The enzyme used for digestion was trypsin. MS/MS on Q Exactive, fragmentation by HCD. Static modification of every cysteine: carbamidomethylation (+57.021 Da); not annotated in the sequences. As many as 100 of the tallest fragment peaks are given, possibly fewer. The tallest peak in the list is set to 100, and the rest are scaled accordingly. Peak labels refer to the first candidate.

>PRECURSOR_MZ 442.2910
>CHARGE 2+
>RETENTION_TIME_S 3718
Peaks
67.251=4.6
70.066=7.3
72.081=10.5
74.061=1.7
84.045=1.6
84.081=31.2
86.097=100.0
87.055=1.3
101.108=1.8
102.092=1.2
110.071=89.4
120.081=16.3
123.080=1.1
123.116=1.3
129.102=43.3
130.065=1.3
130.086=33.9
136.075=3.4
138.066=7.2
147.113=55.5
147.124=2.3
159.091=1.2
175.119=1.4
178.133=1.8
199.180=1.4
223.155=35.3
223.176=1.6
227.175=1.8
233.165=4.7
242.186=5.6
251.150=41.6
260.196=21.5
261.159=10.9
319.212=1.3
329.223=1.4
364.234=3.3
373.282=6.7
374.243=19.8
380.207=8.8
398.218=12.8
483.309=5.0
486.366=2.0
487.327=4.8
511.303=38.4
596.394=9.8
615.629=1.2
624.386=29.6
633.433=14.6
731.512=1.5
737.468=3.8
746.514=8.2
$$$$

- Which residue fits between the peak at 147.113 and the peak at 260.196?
  The gap equals 113.083 and corresponds to leucine or isoleucine (L/I), which has a residue mass of 113.084.

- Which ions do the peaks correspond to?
  147.113 (y_1), 260.196 (y_2), 373.282 (y_3), 486.366 (y_4), 633.433 (y_5), 746.514 (y_6), 251.150 (b_2), 398.218 (b_3), 511.303 (b_4), 624.386 (b_5), 737.468 (b_6), 129.102 (y_1-H2O), 130.086 (y_1-NH3), 242.186 (y_2-H2O), 380.207 (b_3-H2O), 223.155 (a_2), 483.309 (a_4), 596.394 (a_5), 199.180 (int. LL-CO), 227.175 (int. LL), 233.165 (int. LF-CO), 261.159 (int. LF), 374.243 (int. LFL), 487.327 (int. LFLL), 84.081 (Imm-K-NH3), 86.097 (Imm-L/I), 101.108 (Imm-K), 110.071 (Imm-H), 120.081 (Imm-F)

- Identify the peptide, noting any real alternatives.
  1. HLFLLLK (confidence 0.99)

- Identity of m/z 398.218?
  Ion: b_3. m/z: 398.218. Corresponds to the first 3 residues (HLF), charge 1+.

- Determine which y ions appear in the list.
  y1, y2, y3, y4, y5 and y6.